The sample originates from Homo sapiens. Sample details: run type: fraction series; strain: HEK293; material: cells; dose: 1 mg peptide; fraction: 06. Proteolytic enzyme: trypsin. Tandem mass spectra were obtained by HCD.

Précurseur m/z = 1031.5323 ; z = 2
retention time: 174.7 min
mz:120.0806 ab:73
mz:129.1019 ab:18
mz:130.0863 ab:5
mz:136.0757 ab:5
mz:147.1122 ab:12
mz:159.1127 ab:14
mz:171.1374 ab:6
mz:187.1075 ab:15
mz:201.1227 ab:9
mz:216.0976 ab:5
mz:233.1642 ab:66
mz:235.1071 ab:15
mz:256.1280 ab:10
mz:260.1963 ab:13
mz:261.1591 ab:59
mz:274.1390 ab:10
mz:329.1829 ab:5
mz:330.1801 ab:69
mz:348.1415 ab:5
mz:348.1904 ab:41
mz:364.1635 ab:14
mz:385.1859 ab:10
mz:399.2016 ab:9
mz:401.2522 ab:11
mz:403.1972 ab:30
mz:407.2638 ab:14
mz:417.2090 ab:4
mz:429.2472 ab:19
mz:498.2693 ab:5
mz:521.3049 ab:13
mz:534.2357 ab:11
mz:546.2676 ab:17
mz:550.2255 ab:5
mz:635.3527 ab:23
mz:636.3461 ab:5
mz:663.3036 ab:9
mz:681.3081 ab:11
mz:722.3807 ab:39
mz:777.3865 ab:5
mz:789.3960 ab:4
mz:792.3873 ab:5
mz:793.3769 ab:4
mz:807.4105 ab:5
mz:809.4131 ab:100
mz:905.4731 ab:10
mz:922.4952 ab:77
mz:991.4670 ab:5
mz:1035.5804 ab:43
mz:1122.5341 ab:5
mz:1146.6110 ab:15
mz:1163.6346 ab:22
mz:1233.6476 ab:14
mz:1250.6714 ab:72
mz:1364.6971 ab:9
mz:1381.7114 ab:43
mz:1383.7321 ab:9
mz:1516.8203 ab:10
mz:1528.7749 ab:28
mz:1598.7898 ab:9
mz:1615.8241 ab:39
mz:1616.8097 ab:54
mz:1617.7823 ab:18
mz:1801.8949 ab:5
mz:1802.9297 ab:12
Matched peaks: 809.4131 [y7] | 922.4952 [y8] | 120.0806 [immonium F] | 1250.6714 [y11] | 330.1801 [b3-H2O] | 233.1642 [a2] | 261.1591 [b2] | 1035.5804 [y9] | 1381.7114 [y12] | 348.1904 [b3] | 722.3807 [y6] | 1528.7749 [y13] | 635.3527 [y5] | 1163.6346 [y10] | 429.2472 [b4-H2O] | 129.1019 [y1-H2O] | 235.1071 [internal SF] | 1146.6110 [y10-NH3] | 187.1075 [internal SV] | 159.1127 [internal SV-CO] | 407.2638 [y3] | 1233.6476 [y11-NH3] | 260.1963 [y2] | 521.3049 [y4] | 147.1122 [y1] | 905.4731 [y8-NH3] | 256.1280 [internal SVS-H2O] | 274.1390 [internal SVS] | 1598.7898 [y14-NH3] | 201.1227 [internal LS] | 130.0863 [y1-NH3] | 329.1829 [internal SQL] | 1801.8949 [y16] | 792.3873 [y7-NH3] | 216.0976 [internal SQ]
Best match: FLSVSFMSQLLSSNNFLK
Confidence: near certain, 99%
Could also be: none close
Modifications: none
Error: -5.1 ppm
Source protein: HEAT repeat-containing protein 1 (HEATR1, Q9H583)
Organism: Homo sapiens
Observed mass: 2061.050 Da